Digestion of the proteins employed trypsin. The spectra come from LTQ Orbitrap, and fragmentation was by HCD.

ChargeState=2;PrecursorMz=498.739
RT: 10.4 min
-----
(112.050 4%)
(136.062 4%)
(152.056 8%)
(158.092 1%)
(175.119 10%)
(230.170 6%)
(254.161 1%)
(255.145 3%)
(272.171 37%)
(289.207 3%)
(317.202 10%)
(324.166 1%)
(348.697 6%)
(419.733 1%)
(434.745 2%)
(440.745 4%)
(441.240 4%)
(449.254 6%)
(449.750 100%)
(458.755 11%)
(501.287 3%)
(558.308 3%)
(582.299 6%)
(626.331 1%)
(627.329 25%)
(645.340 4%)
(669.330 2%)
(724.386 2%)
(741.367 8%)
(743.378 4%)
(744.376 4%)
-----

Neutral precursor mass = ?
995.463 Da, calculated as (m/z − 1.00728) × 2.

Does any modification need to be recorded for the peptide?
Yes, it is modified: a TMT 6/10/11-plex tag on the N-terminus and phosphorylation on S5.

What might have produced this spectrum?
* [TMT6plex]-SPSGS[Phospho]PR	confident, 99%

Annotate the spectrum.
158.092: y(1)-NH3
175.119: y(1)
230.170: tag ion
254.161: y(2)-H2O
255.145: y(2)-NH3
272.171: y(2)
289.207: a(1)
317.202: b(1)
449.750: precursor-H3PO4++
501.287: b(3)
558.308: b(4)
582.299: y(6)-H3PO4
627.329: b(5)-H3PO4
724.386: b(6)-H3PO4

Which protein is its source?
Serine/arginine-rich splicing factor 7 (SRSF7, Q16629), residues 223 to 229.

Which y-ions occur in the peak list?
y1 and y2.